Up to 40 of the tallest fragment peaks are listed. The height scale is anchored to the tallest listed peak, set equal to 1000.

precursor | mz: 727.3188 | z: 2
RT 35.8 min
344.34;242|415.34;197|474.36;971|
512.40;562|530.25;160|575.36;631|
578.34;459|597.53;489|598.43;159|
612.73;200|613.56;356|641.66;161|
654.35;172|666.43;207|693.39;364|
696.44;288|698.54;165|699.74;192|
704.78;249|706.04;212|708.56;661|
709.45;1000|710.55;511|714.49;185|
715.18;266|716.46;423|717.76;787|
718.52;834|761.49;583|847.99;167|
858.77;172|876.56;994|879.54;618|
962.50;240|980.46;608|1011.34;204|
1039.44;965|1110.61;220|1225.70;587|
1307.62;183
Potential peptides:
1) DIN[Deamidated]AYN[Deamidated]GETPTEK | highly likely
Modifications: deamidation on N3 and deamidation on N6
Calculated mass: 1452.6256 Da
Mass error: -1.8 ppm
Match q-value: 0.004
Protein's organism: Mus musculus
Interpreted peaks: 876.56 [y(8)]; 474.36 [y(4)]; 1039.44 [y(9)]; 718.52 [precursor-18^2]; 575.36 [y(5)]; 879.54 [b(8)]; 980.46 [b(9)]; 1225.70 [y(11)]; 761.49 [y(7)]; 578.34 [b(5)]; 693.39 [b(6)]; 613.56 [y(11)^2]; 344.34 [b(3)]; 962.50 [b(9)-18]; 1110.61 [y(10)]; 415.34 [b(4)]; 1307.62 [b(12)]

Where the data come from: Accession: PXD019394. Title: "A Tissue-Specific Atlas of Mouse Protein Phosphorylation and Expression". Sample from Mus musculus. Sample details: run type: fraction series; material: brain; extract: whole proteome, in-gel tryptic digest; fraction: 11. Peptides were produced with trypsin as the protease. Instrument = LTQ Orbitrap; fragmentation = CID. Expect fragment mass errors of up to 0.5 m/z.